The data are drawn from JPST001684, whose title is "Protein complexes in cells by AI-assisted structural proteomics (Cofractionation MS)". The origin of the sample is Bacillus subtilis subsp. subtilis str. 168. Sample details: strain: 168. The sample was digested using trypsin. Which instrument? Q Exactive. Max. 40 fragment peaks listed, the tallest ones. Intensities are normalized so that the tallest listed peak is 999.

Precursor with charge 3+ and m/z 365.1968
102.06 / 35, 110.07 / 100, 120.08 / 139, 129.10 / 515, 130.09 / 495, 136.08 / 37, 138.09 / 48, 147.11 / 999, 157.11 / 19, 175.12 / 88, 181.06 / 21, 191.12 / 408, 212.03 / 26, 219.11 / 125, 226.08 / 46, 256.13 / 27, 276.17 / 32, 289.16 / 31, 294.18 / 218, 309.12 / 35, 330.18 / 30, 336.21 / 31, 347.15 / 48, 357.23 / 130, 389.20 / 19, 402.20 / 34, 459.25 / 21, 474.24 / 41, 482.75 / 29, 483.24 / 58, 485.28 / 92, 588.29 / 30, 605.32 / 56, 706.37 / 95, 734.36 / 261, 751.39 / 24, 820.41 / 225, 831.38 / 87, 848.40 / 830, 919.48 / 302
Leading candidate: RRYEENVK 99%
Monoisotopic mass: 1092.5676 Da
Mass error: +0.9 ppm
Share of listed intensity explained: 64%
Cleavages seen: 5 of 7
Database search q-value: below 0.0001
Organism: Bacillus subtilis
Order not fixed by the main ion series: Y3-E4
Peak annotations:
102.06,imm. E
129.10,y1-H2O
130.09,y1-NH3
136.08,imm. Y
147.11,y1
157.11,b2²⁺
459.25,b3-NH3
474.24,b7²⁺
588.29,b4-NH3
605.32,b4
706.37,a5
734.36,b5
820.41,a6
831.38,b6-NH3
848.40,b6